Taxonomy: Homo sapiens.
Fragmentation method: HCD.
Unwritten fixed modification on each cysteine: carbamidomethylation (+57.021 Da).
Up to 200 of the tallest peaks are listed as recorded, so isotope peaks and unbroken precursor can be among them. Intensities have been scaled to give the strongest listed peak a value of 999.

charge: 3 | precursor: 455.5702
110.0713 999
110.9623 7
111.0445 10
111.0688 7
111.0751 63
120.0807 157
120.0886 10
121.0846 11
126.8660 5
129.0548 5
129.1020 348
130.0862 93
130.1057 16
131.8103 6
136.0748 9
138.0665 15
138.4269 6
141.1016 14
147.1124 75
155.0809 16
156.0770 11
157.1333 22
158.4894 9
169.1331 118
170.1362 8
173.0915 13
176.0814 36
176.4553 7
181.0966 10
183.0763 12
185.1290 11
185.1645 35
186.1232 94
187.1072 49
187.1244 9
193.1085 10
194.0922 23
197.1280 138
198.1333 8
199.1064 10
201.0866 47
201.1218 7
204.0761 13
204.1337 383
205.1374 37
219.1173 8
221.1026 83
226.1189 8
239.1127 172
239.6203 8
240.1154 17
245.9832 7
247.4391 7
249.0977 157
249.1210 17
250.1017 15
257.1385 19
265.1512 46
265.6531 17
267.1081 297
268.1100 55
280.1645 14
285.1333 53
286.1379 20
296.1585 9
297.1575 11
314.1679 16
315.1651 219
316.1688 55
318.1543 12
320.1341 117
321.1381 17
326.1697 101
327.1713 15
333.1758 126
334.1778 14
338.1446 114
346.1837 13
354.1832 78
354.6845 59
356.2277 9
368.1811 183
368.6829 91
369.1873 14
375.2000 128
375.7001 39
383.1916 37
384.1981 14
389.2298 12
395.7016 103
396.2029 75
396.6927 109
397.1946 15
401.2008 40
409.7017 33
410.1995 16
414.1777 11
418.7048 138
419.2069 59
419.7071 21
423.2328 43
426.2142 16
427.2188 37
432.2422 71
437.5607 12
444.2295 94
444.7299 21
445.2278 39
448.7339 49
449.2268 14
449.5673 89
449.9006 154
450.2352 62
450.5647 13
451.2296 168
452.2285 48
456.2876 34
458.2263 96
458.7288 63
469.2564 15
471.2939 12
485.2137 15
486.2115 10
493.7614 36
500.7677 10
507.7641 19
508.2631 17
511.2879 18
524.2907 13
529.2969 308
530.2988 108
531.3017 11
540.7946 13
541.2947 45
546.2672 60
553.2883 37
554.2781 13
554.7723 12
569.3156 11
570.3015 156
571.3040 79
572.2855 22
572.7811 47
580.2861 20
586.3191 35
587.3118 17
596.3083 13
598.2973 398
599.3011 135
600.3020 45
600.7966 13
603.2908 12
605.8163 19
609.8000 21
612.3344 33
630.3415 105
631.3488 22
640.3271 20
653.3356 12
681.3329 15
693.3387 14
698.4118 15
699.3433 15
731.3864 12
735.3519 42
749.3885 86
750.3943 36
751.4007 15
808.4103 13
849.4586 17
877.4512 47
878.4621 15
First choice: HEALFHTPVEGK
Match confidence: 0.99
Modified residues: none
Formula: C62H93N17O18
Monoisotopic mass: 1363.6884 Da
Cleavages seen: 10 of 11
From protein: GrpE protein homolog 1, mitochondrial (GRPEL1, Q9HAV7)
Residues: 175-186
Protein's organism: Homo sapiens
Precursor neutral mass: 1363.689 Da
Order not shown by the fragments: H1-E2
Peak identities: 110.0713 -> immonium H; 598.2973 -> b5; 204.1337 -> y2; 129.1020 -> y1-H2O; 529.2969 -> y5; 267.1081 -> b2; 315.1651 -> y3-H2O; 368.1811 -> b6 2+; 239.1127 -> a2; 451.2296 -> b4; 249.0977 -> b2-H2O; 120.0807 -> immonium F; 570.3015 -> a5; 197.1280 -> internal PV; 418.7048 -> b7 2+; 599.3011 -> b5 iso1; 375.2000 -> y7-H2O 2+; 333.1758 -> y3; 169.1331 -> internal PV-CO; 320.1341 -> b3-H2O; 338.1446 -> b3; 530.2988 -> y5 iso1; 630.3415 -> y6; 326.1697 -> internal PVE; 458.2263 -> b8-H2O 2+; 186.1232 -> y2-H2O; 130.0862 -> y1-NH3; 368.6829 -> b6 2+ iso1; 449.5673 -> precursor-H2O 3+; 749.3885 -> y7-H2O; 571.3040 -> a5 iso1; 147.1124 -> y1; 432.2422 -> y4; 458.7288 -> b8-H2O 2+ iso1; 419.2069 -> b7 2+ iso1; 268.1100 -> b2 iso1; 316.1688 -> y3-H2O iso1; 285.1333 -> internal FH; 187.1072 -> y2-NH3; 448.7339 -> y8-H2O 2+; 452.2285 -> b4 iso1; 201.0866 -> internal EA; 265.1512 -> y5 2+; 600.3020 -> b5 iso2; 423.2328 -> a4; 735.3519 -> b6; 375.7001 -> y7-H2O 2+ iso1; 427.2188 -> internal TPVE; 383.1916 -> internal PVEG; 205.1374 -> y2 iso1; 750.3943 -> y7-H2O iso1; 612.3344 -> y6-H2O; 409.7017 -> b7-H2O 2+; 157.1333 -> internal AL-CO; 572.2855 -> b10-H2O 2+; 631.3488 -> y6 iso1; 419.7071 -> b7 2+ iso2; 609.8000 -> b11 2+; 580.2861 -> b5-H2O; 286.1379 -> internal VEG; 507.7641 -> b9-H2O 2+; 257.1385 -> internal FH-CO; 511.2879 -> y5-H2O; 508.2631 -> b9-H2O 2+ iso1; 240.1154 -> a2 iso1; 321.1381 -> b3-H2O iso1; 265.6531 -> y5 2+ iso1; 410.1995 -> b7-H2O 2+ iso1; 314.1679 -> internal EAL; 130.1057 -> y1-H2O iso1; 469.2564 -> internal ALFH; 327.1713 -> internal PVE iso1; 250.1017 -> b2-H2O iso1; 751.4007 -> y7-H2O iso2; 334.1778 -> y3 iso1; 384.1981 -> internal PVEG iso1; 369.1873 -> b6 2+ iso2; 449.2268 -> y8-NH3 2+; 540.7946 -> y10-H2O 2+; 173.0915 -> internal EA-CO; 183.0763 -> internal EA-H2O; 121.0846 -> immonium F iso1; 531.3017 -> y5 iso2; 185.1290 -> internal AL; 199.1064 -> internal TP; 181.0966 -> internal TP-H2O; 187.1244 -> y2-H2O iso1; 296.1585 -> internal EAL-H2O; 226.1189 -> b4 2+; 170.1362 -> internal PV-CO iso1; 198.1333 -> internal PV iso1